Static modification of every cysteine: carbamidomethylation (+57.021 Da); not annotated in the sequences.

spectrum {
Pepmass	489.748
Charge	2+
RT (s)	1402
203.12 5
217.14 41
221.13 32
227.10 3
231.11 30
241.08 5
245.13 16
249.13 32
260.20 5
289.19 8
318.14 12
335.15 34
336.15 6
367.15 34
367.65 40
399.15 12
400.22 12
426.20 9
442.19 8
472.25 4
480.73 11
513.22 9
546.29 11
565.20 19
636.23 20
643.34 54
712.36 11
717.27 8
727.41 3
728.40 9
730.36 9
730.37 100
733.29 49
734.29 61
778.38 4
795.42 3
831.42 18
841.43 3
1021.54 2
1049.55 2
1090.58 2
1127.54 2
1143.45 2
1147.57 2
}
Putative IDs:
  FTSPEQAAK 99%
PTMs: none; Explained intensity: 44%; Bonds covered: 5 of 8; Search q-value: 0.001; Neutral mass: 977.481 Da; Residues the ladder does not order: E5-Q6, A7-K9
Fragment assignments: 730.37 y7, 643.34 y6, 221.13 a2, 249.13 b2, 231.11 b2-H2O, 831.42 y8, 400.22 y4-NH3, 318.14 b3-H2O, 712.36 y7-H2O, 546.29 y5, 289.19 y3, 442.19 internal-SPEQ, 336.15 b3

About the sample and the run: Sample origin: Oncorhynchus mykiss. The sample: material: posterior intestinal mucosa; treatment: mock exposure (sterile tryptic soya broth); time: 3 days post exposure; extract: FASP tryptic digest. Digestion of the proteins employed trypsin. Which instrument? TripleTOF 5600.